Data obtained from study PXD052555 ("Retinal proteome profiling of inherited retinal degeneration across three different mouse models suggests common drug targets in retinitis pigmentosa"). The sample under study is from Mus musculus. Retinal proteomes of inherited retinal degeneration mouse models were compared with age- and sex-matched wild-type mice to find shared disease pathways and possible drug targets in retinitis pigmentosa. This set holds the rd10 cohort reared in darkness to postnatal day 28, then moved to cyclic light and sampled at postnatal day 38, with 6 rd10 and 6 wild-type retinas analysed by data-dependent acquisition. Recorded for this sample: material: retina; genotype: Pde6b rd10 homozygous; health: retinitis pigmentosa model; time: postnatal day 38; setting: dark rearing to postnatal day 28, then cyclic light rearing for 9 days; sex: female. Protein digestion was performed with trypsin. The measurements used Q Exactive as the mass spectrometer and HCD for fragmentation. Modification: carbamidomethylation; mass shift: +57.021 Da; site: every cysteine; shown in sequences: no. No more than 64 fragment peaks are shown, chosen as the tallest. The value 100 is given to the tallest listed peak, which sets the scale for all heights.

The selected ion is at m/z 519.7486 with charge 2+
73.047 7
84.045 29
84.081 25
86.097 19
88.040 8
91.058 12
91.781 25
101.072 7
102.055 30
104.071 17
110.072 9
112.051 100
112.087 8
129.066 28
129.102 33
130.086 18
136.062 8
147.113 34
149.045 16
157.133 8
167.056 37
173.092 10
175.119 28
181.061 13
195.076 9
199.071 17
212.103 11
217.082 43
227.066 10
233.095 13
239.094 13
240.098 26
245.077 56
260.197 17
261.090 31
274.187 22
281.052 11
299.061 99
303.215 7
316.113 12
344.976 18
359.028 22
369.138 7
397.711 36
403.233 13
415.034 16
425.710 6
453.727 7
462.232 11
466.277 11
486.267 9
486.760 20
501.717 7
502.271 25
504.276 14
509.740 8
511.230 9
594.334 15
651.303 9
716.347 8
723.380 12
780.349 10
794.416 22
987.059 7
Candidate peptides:
  DEAEQYRK (99%)
Mods: none
Calculated mass: 1037.4778 Da
Matched intensity: 35%
Bond coverage: 7 of 7
From protein: Splicing factor 3B subunit 1 (Sf3b1, Q99NB9)
Location: 859-866
Protein's organism: Mus musculus
Residues the ladder does not order: none
Annotation:
mz,ion
147.113,y1
303.215,y2
466.277,y3
594.334,y4
723.380,y5
794.416,y6
397.711,y6^2+
462.232,y7^2+
245.077,b2
316.113,b3
129.102,y1-18
130.086,y1-17
227.066,b2-18
88.040,a1
217.082,a2
511.230,precursor-17^2+
84.045,immonium E-18
84.081,immonium K-17
101.072,immonium Q
102.055,immonium E
112.087,immonium R-17